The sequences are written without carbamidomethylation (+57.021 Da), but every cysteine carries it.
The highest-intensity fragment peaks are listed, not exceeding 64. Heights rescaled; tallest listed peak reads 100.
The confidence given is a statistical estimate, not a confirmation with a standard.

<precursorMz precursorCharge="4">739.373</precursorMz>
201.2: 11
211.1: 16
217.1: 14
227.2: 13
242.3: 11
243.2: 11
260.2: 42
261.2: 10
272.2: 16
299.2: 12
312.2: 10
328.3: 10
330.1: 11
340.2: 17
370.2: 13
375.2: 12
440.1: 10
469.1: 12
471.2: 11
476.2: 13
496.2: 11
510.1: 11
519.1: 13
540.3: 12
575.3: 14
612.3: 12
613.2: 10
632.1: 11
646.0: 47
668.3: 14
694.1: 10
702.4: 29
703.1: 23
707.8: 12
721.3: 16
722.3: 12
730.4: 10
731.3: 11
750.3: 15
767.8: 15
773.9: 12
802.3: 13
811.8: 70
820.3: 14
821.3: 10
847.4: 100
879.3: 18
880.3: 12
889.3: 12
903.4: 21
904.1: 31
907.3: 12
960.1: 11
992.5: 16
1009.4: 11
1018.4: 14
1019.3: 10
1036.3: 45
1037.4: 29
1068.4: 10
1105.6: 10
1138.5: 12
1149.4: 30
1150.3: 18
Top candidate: IGAQSM(+15.99)SESEIIASMLGQLIEHHTDLK
ID confidence: 99%
Modifications: oxidation on M6
Backbone bonds with an ion: 15 of 26
Protein: Choline-binding protein (opuBC, Q45462)
Taxon: Bacillus subtilis
Measured neutral mass: 2953.463 Da
Ion assignments:
  260.2 y2
  370.2 b4
  375.2 y3
  440.1 b5-NH3 or y7^2
  476.2 y4
  646.0 y11^2
  750.3 y6
  802.3 b8-H2O or y14-H2O^2
  811.8 y14^2
  820.3 b8
  847.4 y15^2
  879.3 y7
  880.3 y7+i
  889.3 b9-H2O
  903.4 y16^2
  907.3 b9
  960.1 y17^2
  992.5 y8
  1018.4 b10-H2O
  1019.3 b10-H2O+i
  1036.3 b10
  1037.4 b10+i
  1105.6 y9
  1149.4 b11
  1150.3 b11+i

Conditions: The sample comes from Bacillus subtilis subsp. subtilis NCIB 3610 = ATCC 6051 = DSM 10. Recorded for this sample: strain: NCIB 3610; material: pellicle biofilm cells; time: 32 h. The proteins underwent trypsin digestion. Fragmentation was carried out by HCD. Expect fragment mass errors of up to 0.5 m/z.